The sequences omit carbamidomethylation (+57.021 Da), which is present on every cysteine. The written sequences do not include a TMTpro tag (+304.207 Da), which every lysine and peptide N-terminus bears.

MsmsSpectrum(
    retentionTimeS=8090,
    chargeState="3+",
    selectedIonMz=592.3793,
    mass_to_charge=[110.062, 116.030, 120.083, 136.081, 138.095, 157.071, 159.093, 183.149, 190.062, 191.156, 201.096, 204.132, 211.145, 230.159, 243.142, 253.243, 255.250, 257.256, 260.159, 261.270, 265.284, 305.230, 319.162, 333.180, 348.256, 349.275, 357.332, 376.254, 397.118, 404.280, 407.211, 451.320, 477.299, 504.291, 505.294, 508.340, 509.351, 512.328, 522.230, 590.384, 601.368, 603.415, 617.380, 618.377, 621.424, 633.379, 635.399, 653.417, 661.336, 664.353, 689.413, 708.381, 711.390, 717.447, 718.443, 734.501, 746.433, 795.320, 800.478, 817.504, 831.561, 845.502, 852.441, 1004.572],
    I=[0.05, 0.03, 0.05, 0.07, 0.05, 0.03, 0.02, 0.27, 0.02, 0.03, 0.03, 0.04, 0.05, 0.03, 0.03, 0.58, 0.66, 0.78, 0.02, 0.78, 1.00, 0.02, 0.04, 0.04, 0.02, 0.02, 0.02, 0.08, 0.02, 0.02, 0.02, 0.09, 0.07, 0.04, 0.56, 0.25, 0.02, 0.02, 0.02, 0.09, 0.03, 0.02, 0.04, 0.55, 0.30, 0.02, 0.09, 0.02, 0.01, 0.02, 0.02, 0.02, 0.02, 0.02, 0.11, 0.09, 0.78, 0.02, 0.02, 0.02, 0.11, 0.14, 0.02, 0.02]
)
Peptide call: AELQVVPIIGK
Estimated confidence: 99%
Matched intensity: 38%
Cleavages seen: 10 of 10
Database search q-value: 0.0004
Measured neutral mass: 1774.116 Da
Interpreted peaks: {"y1": 451.320, "y2": 508.340, "y3": 621.424, "y4": 734.501, "y5": 831.561, "b1": 376.254, "b2": 505.294, "b3": 618.377, "b4": 746.433, "b5": 845.502, "y3-H2O": 603.415, "a1": 348.256, "a2": 477.299, "a3": 590.384, "a4": 718.443, "a5": 817.504}

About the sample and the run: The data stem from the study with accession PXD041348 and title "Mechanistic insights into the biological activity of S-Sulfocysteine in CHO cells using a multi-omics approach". The specimen is from Cricetulus griseus. Cell pellets lysed in RIPA, reduced/alkylated, on-bead trypsin digestion (KingFisher), TMTpro 16plex labeling, mixed, high-pH reversed-phase fractionation; nanoLC on Aurora C18 column with timsTOF Pro in DDA-PASEF positive mode. Experimental condition: run type: fraction series; strain: CHO-K1 GS; material: cells; extract: tryptic peptides, high pH reversed-phase fraction; fraction: fraction 3. Digestion: trypsin. Tandem mass spectra were obtained on timsTOF Pro.